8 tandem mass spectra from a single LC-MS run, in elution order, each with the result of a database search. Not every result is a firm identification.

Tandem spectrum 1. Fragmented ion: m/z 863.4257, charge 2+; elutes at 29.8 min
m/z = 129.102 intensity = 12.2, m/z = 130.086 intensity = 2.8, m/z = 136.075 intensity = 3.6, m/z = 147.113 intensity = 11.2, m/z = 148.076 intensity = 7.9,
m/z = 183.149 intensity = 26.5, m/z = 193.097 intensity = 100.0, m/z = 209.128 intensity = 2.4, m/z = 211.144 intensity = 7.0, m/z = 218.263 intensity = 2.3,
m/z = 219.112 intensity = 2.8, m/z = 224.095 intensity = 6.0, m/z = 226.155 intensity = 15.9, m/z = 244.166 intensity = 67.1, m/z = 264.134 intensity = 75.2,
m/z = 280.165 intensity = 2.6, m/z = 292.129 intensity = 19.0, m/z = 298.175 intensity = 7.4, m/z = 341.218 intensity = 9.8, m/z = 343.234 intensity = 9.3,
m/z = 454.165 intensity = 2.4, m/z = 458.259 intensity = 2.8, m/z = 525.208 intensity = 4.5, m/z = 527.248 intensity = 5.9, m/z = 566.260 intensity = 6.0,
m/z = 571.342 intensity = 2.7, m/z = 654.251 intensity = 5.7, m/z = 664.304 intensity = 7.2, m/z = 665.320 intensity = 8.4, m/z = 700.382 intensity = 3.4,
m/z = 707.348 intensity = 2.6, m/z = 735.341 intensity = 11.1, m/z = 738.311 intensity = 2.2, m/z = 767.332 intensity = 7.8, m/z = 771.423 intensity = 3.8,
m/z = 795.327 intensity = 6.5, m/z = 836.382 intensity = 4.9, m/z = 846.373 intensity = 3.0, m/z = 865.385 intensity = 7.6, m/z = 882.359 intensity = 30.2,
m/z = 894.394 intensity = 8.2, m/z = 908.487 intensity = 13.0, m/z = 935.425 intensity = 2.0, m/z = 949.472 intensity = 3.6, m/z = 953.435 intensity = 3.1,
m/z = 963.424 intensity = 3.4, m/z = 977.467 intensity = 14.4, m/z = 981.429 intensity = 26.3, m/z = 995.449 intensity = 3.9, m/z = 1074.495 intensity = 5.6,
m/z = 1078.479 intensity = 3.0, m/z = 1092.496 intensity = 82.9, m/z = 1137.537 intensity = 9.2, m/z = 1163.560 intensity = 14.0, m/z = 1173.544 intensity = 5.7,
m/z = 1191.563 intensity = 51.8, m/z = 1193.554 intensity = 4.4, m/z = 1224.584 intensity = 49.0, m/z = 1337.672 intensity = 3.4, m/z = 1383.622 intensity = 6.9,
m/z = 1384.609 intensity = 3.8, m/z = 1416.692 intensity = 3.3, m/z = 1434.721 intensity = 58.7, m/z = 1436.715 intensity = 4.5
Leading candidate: [Carbamidomethyl]-YAPISGGDHAEIDVPK [more likely than not]
Precursor neutral mass: 1724.837 Da
Identified fragments: 129.102 is y1-H2O | 130.086 is y1-NH3 | 136.075 is Imm-Y | 147.113 is y1 | 183.149 is internal-PI-CO | 193.097 is a1 | 211.144 is internal-PI | 226.155 is y2-H2O | 244.166 is y2 | 264.134 is a2 | 280.165 is internal-PIS-H2O | 292.129 is b2 | 298.175 is internal-PIS | 343.234 is y3 | 458.259 is y4 | 527.248 is internal-PISGGD | 571.342 is y5 | 700.382 is y6 | 771.423 is y7 | 908.487 is y8 | 1137.537 is y11 | 1224.584 is y12 | 1337.672 is y13 | 1383.622 is b13 | 1416.692 is y14-H2O | 1434.721 is y14

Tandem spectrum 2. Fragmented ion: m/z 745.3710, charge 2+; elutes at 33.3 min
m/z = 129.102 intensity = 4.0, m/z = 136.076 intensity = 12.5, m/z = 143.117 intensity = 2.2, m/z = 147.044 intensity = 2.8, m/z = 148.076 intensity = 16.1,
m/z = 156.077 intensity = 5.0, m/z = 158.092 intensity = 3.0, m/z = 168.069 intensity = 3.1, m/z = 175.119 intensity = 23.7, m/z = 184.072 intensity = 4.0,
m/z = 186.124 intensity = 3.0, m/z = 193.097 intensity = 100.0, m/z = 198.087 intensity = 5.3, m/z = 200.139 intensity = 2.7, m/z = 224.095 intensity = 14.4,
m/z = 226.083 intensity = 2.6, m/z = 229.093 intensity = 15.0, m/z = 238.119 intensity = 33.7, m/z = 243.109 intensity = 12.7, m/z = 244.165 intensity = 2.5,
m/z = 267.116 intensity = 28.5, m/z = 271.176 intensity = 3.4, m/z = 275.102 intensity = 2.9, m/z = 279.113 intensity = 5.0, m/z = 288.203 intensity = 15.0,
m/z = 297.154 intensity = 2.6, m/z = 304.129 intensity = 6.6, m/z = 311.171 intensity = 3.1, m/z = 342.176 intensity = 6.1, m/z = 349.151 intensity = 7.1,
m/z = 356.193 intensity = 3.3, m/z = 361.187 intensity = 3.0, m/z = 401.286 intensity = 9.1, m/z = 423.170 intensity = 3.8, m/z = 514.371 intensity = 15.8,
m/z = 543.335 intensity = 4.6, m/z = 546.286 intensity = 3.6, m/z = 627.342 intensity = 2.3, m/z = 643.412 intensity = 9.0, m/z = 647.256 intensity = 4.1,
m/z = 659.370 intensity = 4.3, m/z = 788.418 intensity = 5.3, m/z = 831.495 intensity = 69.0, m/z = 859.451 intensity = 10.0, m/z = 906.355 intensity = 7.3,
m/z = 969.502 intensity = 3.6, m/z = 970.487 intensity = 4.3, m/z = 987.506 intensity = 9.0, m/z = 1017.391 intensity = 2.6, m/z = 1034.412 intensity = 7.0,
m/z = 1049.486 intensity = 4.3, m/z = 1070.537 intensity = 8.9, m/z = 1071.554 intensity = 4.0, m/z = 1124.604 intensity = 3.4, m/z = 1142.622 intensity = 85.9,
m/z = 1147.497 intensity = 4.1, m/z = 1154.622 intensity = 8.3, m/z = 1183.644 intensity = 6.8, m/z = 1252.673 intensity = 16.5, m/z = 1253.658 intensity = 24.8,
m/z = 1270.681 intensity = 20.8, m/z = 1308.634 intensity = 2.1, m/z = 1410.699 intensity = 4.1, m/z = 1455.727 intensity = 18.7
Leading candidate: [Carbamidomethyl]-ANLM[Oxidation]QAEIEELR [less likely]
Precursor neutral mass: 1488.727 Da
Identified fragments: 158.092 is y1-NH3 | 175.119 is y1 | 226.083 is b2-NH3 | 243.109 is b2 | 271.176 is y2-NH3 | 288.203 is y2 | 356.193 is b3 | 546.286 is y4 | 659.370 is y5 | 788.418 is y6 | 859.451 is y7 | 969.502 is y8-H2O | 970.487 is y8-NH3 | 987.506 is y8

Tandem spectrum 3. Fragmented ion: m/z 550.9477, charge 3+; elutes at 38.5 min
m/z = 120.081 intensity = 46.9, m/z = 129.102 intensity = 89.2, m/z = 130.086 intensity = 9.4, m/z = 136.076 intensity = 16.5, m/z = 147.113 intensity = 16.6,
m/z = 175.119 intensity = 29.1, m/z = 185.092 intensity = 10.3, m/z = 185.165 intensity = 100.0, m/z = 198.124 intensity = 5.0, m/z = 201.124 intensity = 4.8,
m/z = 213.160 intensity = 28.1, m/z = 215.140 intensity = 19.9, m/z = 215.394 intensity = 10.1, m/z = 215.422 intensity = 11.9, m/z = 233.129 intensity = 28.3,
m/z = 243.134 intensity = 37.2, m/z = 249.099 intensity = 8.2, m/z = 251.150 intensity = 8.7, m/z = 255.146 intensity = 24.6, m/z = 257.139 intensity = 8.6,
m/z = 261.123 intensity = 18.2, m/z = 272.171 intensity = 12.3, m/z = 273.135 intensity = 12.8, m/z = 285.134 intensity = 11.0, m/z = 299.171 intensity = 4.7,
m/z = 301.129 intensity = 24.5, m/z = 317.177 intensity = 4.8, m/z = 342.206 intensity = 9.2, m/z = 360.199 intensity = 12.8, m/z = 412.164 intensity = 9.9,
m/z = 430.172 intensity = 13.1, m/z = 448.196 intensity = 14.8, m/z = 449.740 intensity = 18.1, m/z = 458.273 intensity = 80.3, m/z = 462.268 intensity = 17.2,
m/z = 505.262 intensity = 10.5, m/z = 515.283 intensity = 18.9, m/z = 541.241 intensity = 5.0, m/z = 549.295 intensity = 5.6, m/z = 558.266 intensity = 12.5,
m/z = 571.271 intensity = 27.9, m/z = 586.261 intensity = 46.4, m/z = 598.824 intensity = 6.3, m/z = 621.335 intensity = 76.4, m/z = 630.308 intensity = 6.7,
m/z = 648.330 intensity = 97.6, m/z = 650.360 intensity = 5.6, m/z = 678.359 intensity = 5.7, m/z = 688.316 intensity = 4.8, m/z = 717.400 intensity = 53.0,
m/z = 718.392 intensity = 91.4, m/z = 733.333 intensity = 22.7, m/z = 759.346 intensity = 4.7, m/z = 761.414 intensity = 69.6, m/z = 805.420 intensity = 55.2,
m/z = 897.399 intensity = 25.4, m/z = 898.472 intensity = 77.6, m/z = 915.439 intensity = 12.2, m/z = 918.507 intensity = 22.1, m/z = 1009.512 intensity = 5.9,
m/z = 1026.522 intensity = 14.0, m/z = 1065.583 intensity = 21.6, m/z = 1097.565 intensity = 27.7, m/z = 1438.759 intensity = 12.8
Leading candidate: [Carbamidomethyl]-VEYHFLSPYVSPR [about even]; alternatively VEYH[Carbamidomethyl]FLSPYVSPR [less likely]
Precursor neutral mass: 1649.821 Da
Identified fragments (first sequence): 120.081 is Imm-F | 129.102 is a1 | 136.076 is Imm-Y | 175.119 is y1 | 255.146 is y2-NH3 | 272.171 is y2 | 412.164 is internal-EYH-H2O | 430.172 is internal-EYH | 448.196 is internal-YHF | 458.273 is y4 | 558.266 is a4 | 586.261 is b4 | 621.335 is y5 | 718.392 is y6 | 733.333 is b5 | 805.420 is y7 | 915.439 is b7-H2O | 918.507 is y8 | 1065.583 is y9

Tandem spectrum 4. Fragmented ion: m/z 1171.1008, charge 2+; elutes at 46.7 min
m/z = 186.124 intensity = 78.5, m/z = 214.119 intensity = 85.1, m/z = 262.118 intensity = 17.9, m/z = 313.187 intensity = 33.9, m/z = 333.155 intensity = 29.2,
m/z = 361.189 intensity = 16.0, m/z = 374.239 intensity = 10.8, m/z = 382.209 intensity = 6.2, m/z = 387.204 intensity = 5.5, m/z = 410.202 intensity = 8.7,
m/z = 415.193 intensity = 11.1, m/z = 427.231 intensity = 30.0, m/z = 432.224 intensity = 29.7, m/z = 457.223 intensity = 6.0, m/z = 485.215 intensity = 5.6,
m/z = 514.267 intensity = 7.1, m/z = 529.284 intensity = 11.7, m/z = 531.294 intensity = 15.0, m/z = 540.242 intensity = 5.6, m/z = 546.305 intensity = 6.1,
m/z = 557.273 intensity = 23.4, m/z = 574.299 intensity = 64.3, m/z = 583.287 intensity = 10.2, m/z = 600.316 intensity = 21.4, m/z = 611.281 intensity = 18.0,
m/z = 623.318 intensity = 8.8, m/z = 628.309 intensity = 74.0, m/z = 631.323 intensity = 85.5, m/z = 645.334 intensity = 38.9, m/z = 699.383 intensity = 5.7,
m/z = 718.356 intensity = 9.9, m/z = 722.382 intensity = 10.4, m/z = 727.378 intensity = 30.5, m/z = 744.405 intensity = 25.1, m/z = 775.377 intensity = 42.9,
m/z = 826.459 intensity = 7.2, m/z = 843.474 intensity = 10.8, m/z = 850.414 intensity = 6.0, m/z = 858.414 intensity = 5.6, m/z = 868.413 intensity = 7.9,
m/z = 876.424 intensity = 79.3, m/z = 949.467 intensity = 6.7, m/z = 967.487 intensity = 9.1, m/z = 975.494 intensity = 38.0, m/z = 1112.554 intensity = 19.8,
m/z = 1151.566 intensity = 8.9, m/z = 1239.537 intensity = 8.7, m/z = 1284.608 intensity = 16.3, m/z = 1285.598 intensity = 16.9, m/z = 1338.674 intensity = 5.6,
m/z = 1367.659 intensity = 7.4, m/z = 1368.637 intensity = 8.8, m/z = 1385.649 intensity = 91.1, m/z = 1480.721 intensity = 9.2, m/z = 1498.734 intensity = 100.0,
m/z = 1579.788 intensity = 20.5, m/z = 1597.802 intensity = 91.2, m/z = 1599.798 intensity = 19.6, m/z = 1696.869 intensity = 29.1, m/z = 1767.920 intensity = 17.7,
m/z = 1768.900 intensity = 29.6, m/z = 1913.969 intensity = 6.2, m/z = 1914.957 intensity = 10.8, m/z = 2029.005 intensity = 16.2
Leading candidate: [Carbamidomethyl]-GVVNFAVVITDGHVTGSPC[Carbamidomethyl]GGIK [about even]
Precursor neutral mass: 2340.187 Da
Identified fragments: 186.124 is a2 | 214.119 is b2 | 262.118 is internal-NF | 313.187 is b3 | 333.155 is internal-NFA | 361.189 is internal-VNF | 374.239 is y4 | 410.202 is b4-NH3 | 427.231 is b4 | 432.224 is internal-VNFA | 485.215 is internal-PC[Carbamidomethyl]GGI | 546.305 is a5 | 557.273 is b5-NH3 | 574.299 is b5 | 628.309 is b6-NH3 | 631.323 is y6 | 645.334 is b6 | 718.356 is y7 | 727.378 is b7-NH3 | 744.405 is b7 | 775.377 is y8 | 843.474 is b8 | 858.414 is y9-H2O | 876.424 is y9 | 975.494 is y10 | 1112.554 is y11 | 1151.566 is y12-H2O | 1284.608 is y13 | 1385.649 is y14 | 1480.721 is y15-H2O | 1498.734 is y15 | 1579.788 is y16-H2O | 1597.802 is y16 | 1696.869 is y17 | 1767.920 is y18 | 2029.005 is y20

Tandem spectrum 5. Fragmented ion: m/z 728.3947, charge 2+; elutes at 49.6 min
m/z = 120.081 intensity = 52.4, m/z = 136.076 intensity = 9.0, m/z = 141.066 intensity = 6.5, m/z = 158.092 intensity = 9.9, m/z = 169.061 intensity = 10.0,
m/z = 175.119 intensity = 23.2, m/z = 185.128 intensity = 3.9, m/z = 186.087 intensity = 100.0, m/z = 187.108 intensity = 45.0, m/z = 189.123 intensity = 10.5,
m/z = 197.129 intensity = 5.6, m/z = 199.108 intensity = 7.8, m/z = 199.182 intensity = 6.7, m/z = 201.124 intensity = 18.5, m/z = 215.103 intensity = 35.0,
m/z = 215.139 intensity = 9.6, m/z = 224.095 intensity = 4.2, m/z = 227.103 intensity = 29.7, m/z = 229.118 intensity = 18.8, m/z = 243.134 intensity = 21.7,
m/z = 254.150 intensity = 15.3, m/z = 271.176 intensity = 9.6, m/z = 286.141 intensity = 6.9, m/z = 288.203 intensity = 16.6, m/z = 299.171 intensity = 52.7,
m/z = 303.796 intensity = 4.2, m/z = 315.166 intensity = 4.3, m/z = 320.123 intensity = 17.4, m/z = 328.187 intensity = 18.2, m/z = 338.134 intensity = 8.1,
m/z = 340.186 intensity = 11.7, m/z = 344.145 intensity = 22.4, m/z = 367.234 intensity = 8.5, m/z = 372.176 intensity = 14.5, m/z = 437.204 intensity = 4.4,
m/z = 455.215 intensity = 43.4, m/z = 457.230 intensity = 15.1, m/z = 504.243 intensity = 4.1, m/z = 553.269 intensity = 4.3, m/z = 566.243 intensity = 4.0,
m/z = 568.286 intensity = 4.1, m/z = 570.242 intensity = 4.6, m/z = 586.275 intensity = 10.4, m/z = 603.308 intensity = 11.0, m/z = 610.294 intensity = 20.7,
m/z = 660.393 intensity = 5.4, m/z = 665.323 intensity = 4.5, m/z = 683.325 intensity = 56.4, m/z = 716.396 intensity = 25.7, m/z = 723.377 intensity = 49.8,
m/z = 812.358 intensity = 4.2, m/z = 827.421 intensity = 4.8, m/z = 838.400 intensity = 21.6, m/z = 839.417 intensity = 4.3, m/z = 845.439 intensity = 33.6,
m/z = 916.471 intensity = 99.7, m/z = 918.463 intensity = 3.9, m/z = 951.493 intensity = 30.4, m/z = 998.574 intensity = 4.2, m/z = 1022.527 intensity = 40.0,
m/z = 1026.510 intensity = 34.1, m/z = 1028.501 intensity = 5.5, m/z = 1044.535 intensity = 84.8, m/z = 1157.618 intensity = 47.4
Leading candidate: ANLLQAEIE[Carbamidomethyl]ELR [about even]; alternatively ANLLQAEIEE[Carbamidomethyl]LR [less likely]
Precursor neutral mass: 1454.775 Da
Identified fragments (first sequence): 158.092 is a2 | 169.061 is b2-NH3 | 175.119 is y1 | 186.087 is b2 | 215.139 is internal-EI-CO | 243.134 is internal-EI | 271.176 is a3 | 288.203 is y2 | 299.171 is b3 | 586.275 is y4-NH3 | 603.308 is y4 | 716.396 is y5 | 827.421 is y6-H2O | 845.439 is y6 | 916.471 is y7 | 1022.527 is b9-NH3 | 1026.510 is y8-H2O | 1044.535 is y8 | 1157.618 is y9

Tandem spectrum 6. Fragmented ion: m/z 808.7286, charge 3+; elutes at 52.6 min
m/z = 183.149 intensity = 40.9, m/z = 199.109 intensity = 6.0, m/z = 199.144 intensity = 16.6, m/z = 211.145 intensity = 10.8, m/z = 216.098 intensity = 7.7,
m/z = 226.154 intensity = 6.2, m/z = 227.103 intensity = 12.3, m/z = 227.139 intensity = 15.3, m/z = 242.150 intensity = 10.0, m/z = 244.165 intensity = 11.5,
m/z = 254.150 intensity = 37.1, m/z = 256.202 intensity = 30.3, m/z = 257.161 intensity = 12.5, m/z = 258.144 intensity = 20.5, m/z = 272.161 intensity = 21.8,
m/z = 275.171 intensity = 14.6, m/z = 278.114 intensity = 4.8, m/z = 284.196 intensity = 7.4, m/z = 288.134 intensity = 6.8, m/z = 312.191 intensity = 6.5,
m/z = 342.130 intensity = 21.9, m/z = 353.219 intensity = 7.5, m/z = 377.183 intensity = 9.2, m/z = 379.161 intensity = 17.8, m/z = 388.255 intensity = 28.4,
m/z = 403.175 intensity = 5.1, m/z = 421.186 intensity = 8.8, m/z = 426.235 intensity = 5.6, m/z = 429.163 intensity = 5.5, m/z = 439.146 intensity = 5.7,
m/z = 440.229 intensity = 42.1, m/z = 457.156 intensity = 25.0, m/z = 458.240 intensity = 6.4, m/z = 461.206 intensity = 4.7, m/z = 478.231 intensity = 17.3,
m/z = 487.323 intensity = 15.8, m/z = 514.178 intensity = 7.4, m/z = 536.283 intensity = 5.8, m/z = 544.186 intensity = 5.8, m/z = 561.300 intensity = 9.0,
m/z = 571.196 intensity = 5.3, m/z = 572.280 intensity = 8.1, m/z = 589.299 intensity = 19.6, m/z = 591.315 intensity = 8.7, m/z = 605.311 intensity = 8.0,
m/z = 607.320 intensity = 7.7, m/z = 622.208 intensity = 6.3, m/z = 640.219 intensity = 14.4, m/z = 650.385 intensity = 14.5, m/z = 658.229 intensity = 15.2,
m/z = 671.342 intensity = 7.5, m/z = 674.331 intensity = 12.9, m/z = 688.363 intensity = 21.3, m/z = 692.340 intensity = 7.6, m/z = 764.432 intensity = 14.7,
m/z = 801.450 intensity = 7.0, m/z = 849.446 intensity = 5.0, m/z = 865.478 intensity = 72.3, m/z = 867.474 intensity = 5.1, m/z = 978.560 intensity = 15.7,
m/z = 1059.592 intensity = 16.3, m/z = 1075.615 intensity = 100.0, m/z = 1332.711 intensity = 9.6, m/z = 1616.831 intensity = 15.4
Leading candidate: [Carbamidomethyl]-LTWFSPEDDGGSPITNYVIQK [more likely than not]
Precursor neutral mass: 2423.164 Da
Identified fragments: 183.149 is internal-PI-CO | 199.109 is internal-PE-CO | 211.145 is internal-PI | 216.098 is internal-TN | 227.103 is internal-PE | 242.150 is internal-IQ | 244.165 is y4(2+) | 254.150 is b2-H2O | 257.161 is y2-H2O | 258.144 is y2-NH3 | 272.161 is b2 | 275.171 is y2 | 278.114 is internal-NY | 288.134 is internal-TW | 312.191 is internal-PIT | 342.130 is internal-PED | 377.183 is internal-NYV | 379.161 is internal-TNY | 388.255 is y3 | 403.175 is internal-WFS-H2O | 421.186 is internal-WFS | 426.235 is internal-PITN | 429.163 is internal-SPED | 440.229 is b3-H2O | 457.156 is internal-PEDD | 458.240 is b3 | 461.206 is internal-FSPE | 478.231 is internal-TNYV | 487.323 is y4 | 514.178 is internal-PEDDG | 571.196 is internal-PEDDGG | 589.299 is internal-PITNY | 605.311 is b4 | 650.385 is y5 | 674.331 is b5-H2O | 688.363 is internal-PITNYV | 692.340 is b5 | 764.432 is y6 | 865.478 is y7 | 978.560 is y8 | 1075.615 is y9

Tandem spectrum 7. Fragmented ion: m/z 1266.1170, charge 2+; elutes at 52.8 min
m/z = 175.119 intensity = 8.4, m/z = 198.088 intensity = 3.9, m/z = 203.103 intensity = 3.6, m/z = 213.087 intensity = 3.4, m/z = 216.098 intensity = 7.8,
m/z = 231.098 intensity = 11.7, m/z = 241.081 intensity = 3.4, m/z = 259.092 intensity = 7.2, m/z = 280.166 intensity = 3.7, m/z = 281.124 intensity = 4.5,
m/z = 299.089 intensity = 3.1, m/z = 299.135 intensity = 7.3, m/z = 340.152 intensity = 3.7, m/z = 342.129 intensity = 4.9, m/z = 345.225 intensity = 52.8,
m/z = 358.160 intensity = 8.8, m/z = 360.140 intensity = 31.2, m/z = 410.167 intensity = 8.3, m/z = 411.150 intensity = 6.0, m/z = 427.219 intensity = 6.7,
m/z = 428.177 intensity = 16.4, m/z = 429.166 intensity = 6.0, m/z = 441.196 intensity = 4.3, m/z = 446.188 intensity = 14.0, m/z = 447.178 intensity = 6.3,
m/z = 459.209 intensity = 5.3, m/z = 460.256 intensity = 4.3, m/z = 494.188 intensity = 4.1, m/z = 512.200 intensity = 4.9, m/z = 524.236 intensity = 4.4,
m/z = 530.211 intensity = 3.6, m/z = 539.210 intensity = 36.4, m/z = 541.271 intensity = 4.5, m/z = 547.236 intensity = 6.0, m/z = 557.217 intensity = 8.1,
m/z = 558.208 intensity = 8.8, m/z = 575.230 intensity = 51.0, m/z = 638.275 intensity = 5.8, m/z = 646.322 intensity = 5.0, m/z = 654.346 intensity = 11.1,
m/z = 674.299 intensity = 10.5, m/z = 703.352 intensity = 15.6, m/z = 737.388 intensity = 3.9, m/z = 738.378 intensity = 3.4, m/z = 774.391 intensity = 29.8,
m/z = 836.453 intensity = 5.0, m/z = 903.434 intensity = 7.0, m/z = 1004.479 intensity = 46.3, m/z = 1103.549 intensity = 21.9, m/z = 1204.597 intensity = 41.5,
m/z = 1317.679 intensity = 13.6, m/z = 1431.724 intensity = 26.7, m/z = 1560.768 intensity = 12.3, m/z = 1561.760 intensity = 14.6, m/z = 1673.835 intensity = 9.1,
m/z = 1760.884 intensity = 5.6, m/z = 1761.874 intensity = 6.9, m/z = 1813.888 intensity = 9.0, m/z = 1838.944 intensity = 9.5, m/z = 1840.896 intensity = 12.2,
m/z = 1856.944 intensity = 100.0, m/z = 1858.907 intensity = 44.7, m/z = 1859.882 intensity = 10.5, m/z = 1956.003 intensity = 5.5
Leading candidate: [Carbamidomethyl]-ASTEEVPSLENLTVTEAGWDGLR [more likely than not]
Precursor neutral mass: 2530.219 Da
Identified fragments: 175.119 is y1 | 198.088 is b2-H2O | 203.103 is internal-TE-CO | 213.087 is internal-TE-H2O | 216.098 is b2 | 231.098 is internal-TE | 241.081 is internal-EE-H2O | 259.092 is internal-EE | 299.135 is b3-H2O | 340.152 is internal-EEV-H2O | 342.129 is internal-TEE-H2O | 345.225 is y3 | 358.160 is internal-EEV | 360.140 is internal-TEE | 427.219 is internal-PSLE | 428.177 is b4-H2O | 446.188 is b4 | 459.209 is internal-TEEV | 460.256 is y4 | 547.236 is a5 | 557.217 is b5-H2O | 575.230 is b5 | 654.346 is internal-PSLENL | 674.299 is b6 | 703.352 is y6 | 774.391 is y7 | 903.434 is y8 | 1004.479 is y9 | 1103.549 is y10 | 1204.597 is y11 | 1317.679 is y12 | 1431.724 is y13 | 1560.768 is y14 | 1561.760 is y14 13C | 1760.884 is y16 | 1761.874 is y16 13C | 1840.896 is y17-NH3

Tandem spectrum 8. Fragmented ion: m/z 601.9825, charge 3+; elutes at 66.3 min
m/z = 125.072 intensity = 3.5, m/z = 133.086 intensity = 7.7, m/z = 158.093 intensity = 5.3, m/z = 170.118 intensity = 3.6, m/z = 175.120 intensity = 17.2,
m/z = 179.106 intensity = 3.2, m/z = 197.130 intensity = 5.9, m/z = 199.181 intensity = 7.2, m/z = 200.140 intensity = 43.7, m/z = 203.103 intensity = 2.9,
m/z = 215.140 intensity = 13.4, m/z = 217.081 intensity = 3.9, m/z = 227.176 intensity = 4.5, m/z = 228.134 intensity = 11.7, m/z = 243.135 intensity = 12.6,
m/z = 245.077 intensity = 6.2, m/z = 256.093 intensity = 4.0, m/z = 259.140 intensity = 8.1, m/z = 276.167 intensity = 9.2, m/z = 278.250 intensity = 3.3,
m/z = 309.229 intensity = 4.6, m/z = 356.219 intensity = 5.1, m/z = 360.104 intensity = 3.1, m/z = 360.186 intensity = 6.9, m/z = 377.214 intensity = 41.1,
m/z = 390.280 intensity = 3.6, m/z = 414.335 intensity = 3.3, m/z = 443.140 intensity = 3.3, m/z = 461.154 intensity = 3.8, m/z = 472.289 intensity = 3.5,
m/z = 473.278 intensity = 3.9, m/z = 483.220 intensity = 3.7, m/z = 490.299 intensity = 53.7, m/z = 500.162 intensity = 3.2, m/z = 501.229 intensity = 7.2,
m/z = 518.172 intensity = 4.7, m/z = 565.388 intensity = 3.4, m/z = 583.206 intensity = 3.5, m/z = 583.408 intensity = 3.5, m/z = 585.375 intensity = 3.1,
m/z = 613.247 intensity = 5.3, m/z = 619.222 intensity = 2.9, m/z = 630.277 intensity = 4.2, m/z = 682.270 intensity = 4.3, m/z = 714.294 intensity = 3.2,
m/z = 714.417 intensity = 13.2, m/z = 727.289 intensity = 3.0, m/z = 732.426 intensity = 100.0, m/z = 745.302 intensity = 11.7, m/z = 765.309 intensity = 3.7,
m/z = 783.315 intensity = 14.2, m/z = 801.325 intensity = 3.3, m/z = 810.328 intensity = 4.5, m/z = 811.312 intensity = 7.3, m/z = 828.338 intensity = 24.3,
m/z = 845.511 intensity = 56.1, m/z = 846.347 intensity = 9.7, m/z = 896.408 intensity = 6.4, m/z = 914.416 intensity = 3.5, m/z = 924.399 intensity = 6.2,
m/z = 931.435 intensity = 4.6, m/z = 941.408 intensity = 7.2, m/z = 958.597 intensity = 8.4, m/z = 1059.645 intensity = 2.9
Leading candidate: [Carbamidomethyl]-GLGTDEDTLIEILTTR [more likely than not]
Precursor neutral mass: 1802.926 Da
Identified fragments: 158.093 is y1-NH3 | 175.120 is y1 | 197.130 is internal-TL-H2O | 199.181 is internal-LI-CO | 200.140 is a2 | 203.103 is internal-TT | 215.140 is internal-TL | 217.081 is internal-TD | 227.176 is internal-LI | 228.134 is b2 | 243.135 is internal-IE | 245.077 is internal-DE | 259.140 is y2-NH3 | 276.167 is y2 | 356.219 is internal-LIE | 360.104 is internal-DED | 360.186 is y3-NH3 | 377.214 is y3 | 461.154 is internal-TDED | 472.289 is y4-H2O | 483.220 is b5-H2O | 490.299 is y4 | 501.229 is b5 | 585.375 is y5-H2O | 630.277 is b6 | 714.417 is y6-H2O | 727.289 is b7-H2O | 732.426 is y6 | 745.302 is b7 | 828.338 is b8-H2O | 845.511 is y7 | 846.347 is b8 | 958.597 is y8 | 1059.645 is y9

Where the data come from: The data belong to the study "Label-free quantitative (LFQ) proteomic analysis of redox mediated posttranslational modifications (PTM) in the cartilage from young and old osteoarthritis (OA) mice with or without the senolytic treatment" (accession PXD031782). Organism of origin: Mus musculus. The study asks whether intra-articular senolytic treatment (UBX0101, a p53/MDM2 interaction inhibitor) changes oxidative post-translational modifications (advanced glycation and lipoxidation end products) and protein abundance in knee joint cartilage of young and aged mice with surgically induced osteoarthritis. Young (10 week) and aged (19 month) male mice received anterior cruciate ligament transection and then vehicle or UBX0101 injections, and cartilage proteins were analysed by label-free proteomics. Conditions of this sample: strain: C57BL/6; material: knee joint cartilage; health: osteoarthritis (anterior cruciate ligament transection). The digesting enzyme was trypsin. The peptides were measured on Q Exactive HF.